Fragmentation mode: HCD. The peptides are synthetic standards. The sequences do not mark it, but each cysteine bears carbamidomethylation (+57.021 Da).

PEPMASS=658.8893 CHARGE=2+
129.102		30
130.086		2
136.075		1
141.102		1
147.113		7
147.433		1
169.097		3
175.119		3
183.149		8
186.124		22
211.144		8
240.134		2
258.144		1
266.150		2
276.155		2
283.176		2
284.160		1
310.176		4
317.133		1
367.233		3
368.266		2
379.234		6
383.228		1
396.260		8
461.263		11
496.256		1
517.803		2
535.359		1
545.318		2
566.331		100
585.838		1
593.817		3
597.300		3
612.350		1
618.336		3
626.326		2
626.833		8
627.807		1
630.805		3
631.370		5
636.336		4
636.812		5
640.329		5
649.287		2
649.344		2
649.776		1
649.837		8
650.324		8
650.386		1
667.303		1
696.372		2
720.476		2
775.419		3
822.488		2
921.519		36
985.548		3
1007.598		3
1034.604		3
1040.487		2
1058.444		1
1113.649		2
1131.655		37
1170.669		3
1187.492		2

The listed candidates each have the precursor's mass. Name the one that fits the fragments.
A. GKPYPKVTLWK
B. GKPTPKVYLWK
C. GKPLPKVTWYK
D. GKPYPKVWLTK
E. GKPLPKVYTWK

C; GKPLPKVTWYK. Tally of matched b and y ions: 9 for A, 9 for B, 18 for C, 9 for D and 15 for E.

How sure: very high, 99%
Ions assigned:
| m/z | ion |
|---|---|
| 129.102 | y1-H2O |
| 130.086 | y1-NH3 |
| 136.075 | Imm-Y |
| 147.113 | y1 |
| 169.097 | b2-NH3 |
| 183.149 | int PL-CO |
| 186.124 | b2 |
| 211.144 | int PL |
| 266.150 | b3-NH3 |
| 283.176 | b3 |
| 310.176 | y2 |
| 368.266 | a4 |
| 379.234 | b4-NH3 |
| 396.260 | b4 |
| 461.263 | y7²⁺ |
| 496.256 | y3 |
| 517.803 | y8²⁺ |
| 535.359 | int PLPKV |
| 566.331 | y9²⁺ |
| 585.838 | b10²⁺ |
| 597.300 | y4 |
| 612.350 | int PKVTW |
| 696.372 | y5 |
| 720.476 | b7 |
| 921.519 | y7 |
| 1007.598 | b9 |
| 1034.604 | y8 |
| 1113.649 | y9-H2O |
| 1131.655 | y9 |
| 1170.669 | b10 |